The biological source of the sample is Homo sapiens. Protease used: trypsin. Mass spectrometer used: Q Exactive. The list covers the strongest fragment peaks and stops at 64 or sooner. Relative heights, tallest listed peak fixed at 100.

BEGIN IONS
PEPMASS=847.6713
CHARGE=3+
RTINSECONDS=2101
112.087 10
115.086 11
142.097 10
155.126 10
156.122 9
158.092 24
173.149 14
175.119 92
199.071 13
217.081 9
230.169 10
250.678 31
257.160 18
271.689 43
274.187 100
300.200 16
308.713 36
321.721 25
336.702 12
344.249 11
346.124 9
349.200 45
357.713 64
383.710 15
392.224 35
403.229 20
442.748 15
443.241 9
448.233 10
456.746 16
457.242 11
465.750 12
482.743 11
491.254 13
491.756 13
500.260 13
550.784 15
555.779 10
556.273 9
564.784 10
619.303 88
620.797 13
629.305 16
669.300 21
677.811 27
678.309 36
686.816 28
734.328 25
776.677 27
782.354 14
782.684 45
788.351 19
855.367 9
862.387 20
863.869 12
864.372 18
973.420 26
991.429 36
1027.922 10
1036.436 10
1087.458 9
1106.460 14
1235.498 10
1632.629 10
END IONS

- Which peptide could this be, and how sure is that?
  [TMT6plex]-RRGDS[Phospho]ES[Phospho]EEDEQDSEEVR 99%

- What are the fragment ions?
  immonium R-NH3 112.087, y1-NH3 158.092, y1 175.119, int(SE-H2O) 199.071, int(SE) 217.081, whole tag 230.169, y2-NH3 257.160, b2++ 271.689, y2 274.187, b3++ 300.200, int(SEE) 346.124, b4-NH3++ 349.200, b4++ 357.713, b5-H3PO4++ 392.224, y3 403.229, b6-H3PO4++ 456.746, y5 619.303, y6 734.328, y7 862.387, y8-H2O 973.420, y8 991.429, y9 1106.460, y10 1235.498